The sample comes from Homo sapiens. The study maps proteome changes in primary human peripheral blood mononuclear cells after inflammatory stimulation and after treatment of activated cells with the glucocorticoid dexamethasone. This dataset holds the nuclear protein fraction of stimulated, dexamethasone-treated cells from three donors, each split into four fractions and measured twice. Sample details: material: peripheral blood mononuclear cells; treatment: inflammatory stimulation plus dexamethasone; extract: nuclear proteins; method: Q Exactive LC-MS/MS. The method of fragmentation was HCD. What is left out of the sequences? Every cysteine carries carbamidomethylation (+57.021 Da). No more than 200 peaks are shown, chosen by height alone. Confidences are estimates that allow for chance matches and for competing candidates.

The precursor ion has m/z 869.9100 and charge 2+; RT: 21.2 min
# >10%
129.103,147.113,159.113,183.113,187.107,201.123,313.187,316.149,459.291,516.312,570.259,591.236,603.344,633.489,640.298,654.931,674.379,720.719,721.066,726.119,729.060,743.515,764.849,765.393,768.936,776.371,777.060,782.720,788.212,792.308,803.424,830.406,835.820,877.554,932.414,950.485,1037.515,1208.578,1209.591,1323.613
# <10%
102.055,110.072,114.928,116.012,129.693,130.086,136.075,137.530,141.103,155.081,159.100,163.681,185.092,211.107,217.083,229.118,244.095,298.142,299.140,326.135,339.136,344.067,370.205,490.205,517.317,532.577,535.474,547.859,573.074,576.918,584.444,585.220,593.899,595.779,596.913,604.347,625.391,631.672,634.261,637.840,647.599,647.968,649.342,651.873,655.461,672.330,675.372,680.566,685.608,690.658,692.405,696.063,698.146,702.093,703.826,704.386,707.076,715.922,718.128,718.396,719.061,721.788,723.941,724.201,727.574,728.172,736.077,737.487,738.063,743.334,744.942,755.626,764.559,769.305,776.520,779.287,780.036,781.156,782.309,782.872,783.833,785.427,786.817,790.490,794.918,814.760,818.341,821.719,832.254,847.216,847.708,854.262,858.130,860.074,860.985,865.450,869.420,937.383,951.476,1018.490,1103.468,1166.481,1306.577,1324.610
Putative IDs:
  SVEVDGNSFEASGPSKK at M+1 (prob. 0.60)
  SVEVDGN[+0.9840]SFEASGPSKK (prob. 0.30)
Either deamidation, or the instrument picked a heavier isotope.
Protein's organism: Homo sapiens; Precursor neutral mass: 1737.805 Da (M+1 peak)
Fragment annotation, assuming the first: 147.113: y1, 459.291: y4, 516.312: y5, 603.344: y6, 674.379: y7, 803.424: y8, 950.485: y9, 1037.515: y10, 1208.578: y12, 1323.613: y13, 776.371: y15^2, 187.107: b2, 316.149: b3, 129.103: y1-18, 130.086: y1-17, 1306.577: y13-17, 298.142: b3-18, 159.113: a2, 869.420: parent^2, 313.187: int. PSK, 370.205: int. GPSK, 102.055: Imm-E, 517.317: y5 M+1, 604.347: y6 M+1, 1209.591: y12 M+1, 1324.610: y13 M+1